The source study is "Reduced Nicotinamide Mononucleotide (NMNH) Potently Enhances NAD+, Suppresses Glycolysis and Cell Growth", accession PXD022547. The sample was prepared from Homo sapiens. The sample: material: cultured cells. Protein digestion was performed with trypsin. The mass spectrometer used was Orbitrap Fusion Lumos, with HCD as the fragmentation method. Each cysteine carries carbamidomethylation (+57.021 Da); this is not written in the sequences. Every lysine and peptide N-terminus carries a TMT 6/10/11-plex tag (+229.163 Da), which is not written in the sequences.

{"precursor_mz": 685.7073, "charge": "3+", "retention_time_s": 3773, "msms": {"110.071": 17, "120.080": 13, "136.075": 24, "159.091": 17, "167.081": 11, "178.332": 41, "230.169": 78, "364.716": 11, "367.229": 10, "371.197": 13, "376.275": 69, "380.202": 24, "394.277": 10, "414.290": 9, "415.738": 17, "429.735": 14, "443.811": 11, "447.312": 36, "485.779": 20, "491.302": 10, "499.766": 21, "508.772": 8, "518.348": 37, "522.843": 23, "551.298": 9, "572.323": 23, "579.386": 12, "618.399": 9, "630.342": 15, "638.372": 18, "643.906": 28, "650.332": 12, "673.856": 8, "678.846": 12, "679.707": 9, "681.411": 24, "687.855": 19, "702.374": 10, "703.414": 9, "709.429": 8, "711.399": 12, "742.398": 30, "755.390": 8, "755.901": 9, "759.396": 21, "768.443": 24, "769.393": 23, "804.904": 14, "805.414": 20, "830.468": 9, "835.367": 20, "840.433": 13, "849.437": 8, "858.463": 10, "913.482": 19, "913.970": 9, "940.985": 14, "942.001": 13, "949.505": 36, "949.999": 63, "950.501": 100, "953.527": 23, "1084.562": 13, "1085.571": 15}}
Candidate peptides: {"LNDRIEMWSYAAK": 0.99}
Modified residues: only the fixed ones; Elemental formula: C87[13C]8H149N21[15N]2O25S; Monoisotopic mass: 2054.1025 Da; Bonds covered: 9 of 12; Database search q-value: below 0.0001
Labelled peaks: 136.075 is Y immonium, 159.091 is W immonium, 230.169 is cleaved tag, 364.716 is b_4++, 376.275 is y_1+, 447.312 is y_2+, 485.779 is b_6++, 518.348 is y_3+, 551.298 is b_7++, 572.323 is b_3+, 678.846 is b_9-H2O++, 679.707 is parent-H2O+++, 681.411 is y_4+, 687.855 is b_9++, 711.399 is b_4-NH3+, 742.398 is y_10++, 768.443 is y_5+, 769.393 is b_10++, 804.904 is b_11++, 953.527 is b_6-NH3+, 1084.562 is b_7-NH3+, 1085.571 is y_7+